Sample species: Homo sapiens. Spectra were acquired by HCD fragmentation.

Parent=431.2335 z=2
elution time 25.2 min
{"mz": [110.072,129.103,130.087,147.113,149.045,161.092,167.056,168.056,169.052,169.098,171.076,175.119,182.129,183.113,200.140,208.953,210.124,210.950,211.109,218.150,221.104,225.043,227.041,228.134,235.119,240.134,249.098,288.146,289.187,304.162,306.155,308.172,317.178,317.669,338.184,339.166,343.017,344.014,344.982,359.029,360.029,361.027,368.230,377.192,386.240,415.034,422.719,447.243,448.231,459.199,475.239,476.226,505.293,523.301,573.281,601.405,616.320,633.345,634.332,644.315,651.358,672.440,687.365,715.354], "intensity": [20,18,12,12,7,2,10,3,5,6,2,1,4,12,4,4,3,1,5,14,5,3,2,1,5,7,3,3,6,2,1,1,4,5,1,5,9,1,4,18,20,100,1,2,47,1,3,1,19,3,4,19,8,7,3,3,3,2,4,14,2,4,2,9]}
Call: (pyro)-QVQHPAAK (99%)
PTMs: cyclisation to pyroglutamate on the N-terminus
Intensity explained: 50%
Protein match: T-complex protein 1 subunit gamma (CCT3, P49368)
Location: 71-78
Order not shown by the fragments: Q1-V2
Marked peaks:
110.072	H immonium
129.103	y1-H2O
130.087	y1-NH3
147.113	y1
183.113	a2
200.140	y2-H2O
211.109	b2
218.150	y2
240.134	PAA internal
289.187	y3
306.155	HPA internal
317.669	y6-NH3^2
339.166	b3
368.230	y4-H2O
377.192	HPAA internal
386.240	y4
422.719	precursor-NH3^2
448.231	a4
459.199	b4-NH3
476.226	b4
523.301	y5
573.281	b5
616.320	a6
634.332	y6-NH3
644.315	b6
651.358	y6
715.354	b7